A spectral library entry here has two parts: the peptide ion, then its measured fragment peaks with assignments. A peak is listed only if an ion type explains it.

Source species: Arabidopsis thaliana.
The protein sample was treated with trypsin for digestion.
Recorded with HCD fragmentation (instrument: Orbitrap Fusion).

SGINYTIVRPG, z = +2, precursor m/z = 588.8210
86.096	82	imm(L/I)
136.075	19	imm(Y)
173.091	13	y2
258.144	16	b3
329.192	23	y3
355.159	11	b4-NH3
372.189	12	b4
428.262	29	y4
470.311	10	int. TIVR
541.346	44	y5
642.393	100	y6
805.455	68	y7
902.470	10	y8-NH3
919.497	83	y8
Match confidence: 0.99

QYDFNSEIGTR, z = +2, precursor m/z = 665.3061
101.070	4	a1
120.080	33	imm(F)
136.075	8	imm(Y)
175.118	9	y1
262.118	4	int. FN
264.133	23	a2
274.118	9	b2-H2O
275.102	11	b2-NH3
276.163	3	y2
292.128	6	b2
316.161	3	y3-NH3
333.187	26	y3
377.147	3	int. DFN
389.145	11	b3-H2O
390.129	14	b3-NH3
407.157	4	b3
446.272	24	y4
537.199	5	b4-NH3
575.314	14	y5
644.334	3	y6-H2O
656.301	100	precursor-H2O^2
662.346	40	y6
759.362	17	y7-NH3
776.389	50	y7
906.433	6	y8-NH3
923.456	35	y8
1020.478	5	y9-H2O
1021.456	5	y9-NH3
1038.483	65	y9
1201.540	10	y10
Match confidence: 0.99